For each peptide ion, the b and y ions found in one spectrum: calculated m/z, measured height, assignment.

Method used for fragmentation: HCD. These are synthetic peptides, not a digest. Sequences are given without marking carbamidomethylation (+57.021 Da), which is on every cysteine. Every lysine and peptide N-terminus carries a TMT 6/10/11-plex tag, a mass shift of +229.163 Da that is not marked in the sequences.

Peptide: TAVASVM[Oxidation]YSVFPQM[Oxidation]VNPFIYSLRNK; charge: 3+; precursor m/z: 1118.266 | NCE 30
331.218 (Intensität 100) b1
376.276 (Intensität 100) y1
402.255 (Intensität 200) b2
501.323 (Intensität 300) b3
572.361 (Intensität 300) b4
659.393 (Intensität 200) b5
683.906 (Intensität 300) y9++
740.927 (Intensität 200) y10++
758.461 (Intensität 400) b6
846.536 (Intensität 100) y5
905.496 (Intensität 300) b7
976.535 (Intensität 999) y14++
1009.599 (Intensität 200) y6
1050.069 (Intensität 400) y15++
1068.560 (Intensität 200) b8
1099.603 (Intensität 100) y16++
1143.119 (Intensität 100) y17++
1155.592 (Intensität 200) b9
1254.660 (Intensität 300) b10
1366.804 (Intensität 400) y9
1401.729 (Intensität 500) b11
1480.847 (Intensität 200) y10

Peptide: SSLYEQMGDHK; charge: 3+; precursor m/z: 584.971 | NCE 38
257.171 (Intensität 509) y2++
317.202 (Intensität 160) b1
343.195 (Intensität 220) y4++
376.276 (Intensität 899) y1
404.234 (Intensität 320) b2
408.715 (Intensität 130) y5++
513.335 (Intensität 719) y2
517.318 (Intensität 999) b3
628.362 (Intensität 120) y3
675.340 (Intensität 240) y9++
680.382 (Intensität 789) b4
685.383 (Intensität 430) y4
809.424 (Intensität 549) b5
816.424 (Intensität 190) y5
937.483 (Intensität 250) b6
944.482 (Intensität 60) y6

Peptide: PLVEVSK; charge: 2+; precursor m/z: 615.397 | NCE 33
376.276 (Intensität 380) y1
440.307 (Intensität 799) b2
463.308 (Intensität 609) y2
539.375 (Intensität 729) b3
562.376 (Intensität 639) y3
668.418 (Intensität 729) b4
691.419 (Intensität 999) y4
767.486 (Intensität 380) b5
790.487 (Intensität 579) y5
854.518 (Intensität 140) b6
903.571 (Intensität 160) y6

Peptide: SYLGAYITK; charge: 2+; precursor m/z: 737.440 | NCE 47
317.202 (Intensität 999) b1
376.276 (Intensität 340) y1
477.323 (Intensität 310) y2
480.266 (Intensität 549) b2
590.407 (Intensität 110) y3
593.350 (Intensität 220) b3
650.371 (Intensität 440) b4
721.408 (Intensität 310) b5
753.471 (Intensität 50) y4
824.508 (Intensität 10) y5
881.529 (Intensität 40) y6
884.472 (Intensität 90) b6
997.556 (Intensität 10) b7

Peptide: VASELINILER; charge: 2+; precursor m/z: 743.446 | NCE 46
175.119 (Intensität 889) y1
304.162 (Intensität 90) y2
329.239 (Intensität 410) b1
400.276 (Intensität 210) b2
417.246 (Intensität 90) y3
487.308 (Intensität 210) b3
530.330 (Intensität 90) y4
616.350 (Intensität 999) b4
644.373 (Intensität 80) y5
729.434 (Intensität 809) b5
757.457 (Intensität 50) y6
842.518 (Intensität 240) b6
870.541 (Intensität 100) y7
956.561 (Intensität 250) b7
999.583 (Intensität 20) y8
1069.646 (Intensität 10) b8
1086.615 (Intensität 50) y9
1157.652 (Intensität 110) y10

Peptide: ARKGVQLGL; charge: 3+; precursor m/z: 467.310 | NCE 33
132.102 (Intensität 650) y1
189.123 (Intensität 999) y2
229.158 (Intensität 75) b2++
301.207 (Intensität 25) b1
302.207 (Intensität 150) y3
407.787 (Intensität 75) b3++
436.298 (Intensität 75) b4++
457.308 (Intensität 50) b2
485.832 (Intensität 475) b5++
549.861 (Intensität 949) b6++
550.361 (Intensität 550) y8++
606.403 (Intensität 300) b7++
634.914 (Intensität 450) b8++

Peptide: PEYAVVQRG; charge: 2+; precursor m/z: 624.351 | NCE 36
232.140 (Intensität 110) y2
360.199 (Intensität 100) y3
456.266 (Intensität 490) b2
459.267 (Intensität 110) y4
558.336 (Intensität 130) y5
586.835 (Intensität 360) b8++
619.329 (Intensität 320) b3
629.373 (Intensität 240) y6
690.366 (Intensität 799) b4
789.434 (Intensität 999) b5
792.436 (Intensität 470) y7
888.503 (Intensität 509) b6
921.479 (Intensität 160) y8
1016.561 (Intensität 110) b7

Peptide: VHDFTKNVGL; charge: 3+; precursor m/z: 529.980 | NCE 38
132.102 (Intensität 60) y1
189.123 (Intensität 80) y2
233.652 (Intensität 450) b2++
288.192 (Intensität 20) y3
291.166 (Intensität 999) b3++
329.239 (Intensität 240) b1
364.700 (Intensität 310) b4++
402.235 (Intensität 10) y4
415.224 (Intensität 120) b5++
466.298 (Intensität 270) b2
581.324 (Intensität 490) b3
593.853 (Intensität 260) b6++
650.874 (Intensität 400) b7++
700.409 (Intensität 40) b8++
728.393 (Intensität 40) b4
728.919 (Intensität 40) b9++
759.493 (Intensität 80) y5
829.441 (Intensität 20) b5
860.540 (Intensität 60) y6
1007.609 (Intensität 10) y7

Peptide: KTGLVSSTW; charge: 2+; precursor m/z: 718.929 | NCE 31
205.097 (Intensität 270) y1
306.145 (Intensität 310) y2
393.177 (Intensität 20) y3
429.794 (Intensität 529) b4++
479.328 (Intensität 869) b5++
480.209 (Intensität 20) y4
522.845 (Intensität 829) b6++
566.361 (Intensität 949) b7++
587.428 (Intensität 140) b1
616.884 (Intensität 999) b8++
688.476 (Intensität 40) b2
745.497 (Intensität 60) b3
858.581 (Intensität 220) b4
957.650 (Intensität 230) b5
1044.682 (Intensität 140) b6
1131.714 (Intensität 120) b7
1232.761 (Intensität 50) b8

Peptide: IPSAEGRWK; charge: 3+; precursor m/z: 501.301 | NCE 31
281.681 (Intensität 20) y2++
343.254 (Intensität 450) b1
359.732 (Intensität 10) y3++
376.276 (Intensität 180) y1
388.242 (Intensität 999) y4++
470.774 (Intensität 170) b7++
527.339 (Intensität 60) b3
531.798 (Intensität 20) y7++
562.355 (Intensität 260) y2
563.814 (Intensität 20) b8++
580.325 (Intensität 999) y8++
598.376 (Intensität 130) b4
727.419 (Intensität 340) b5
784.440 (Intensität 30) b6
1159.642 (Intensität 30) y8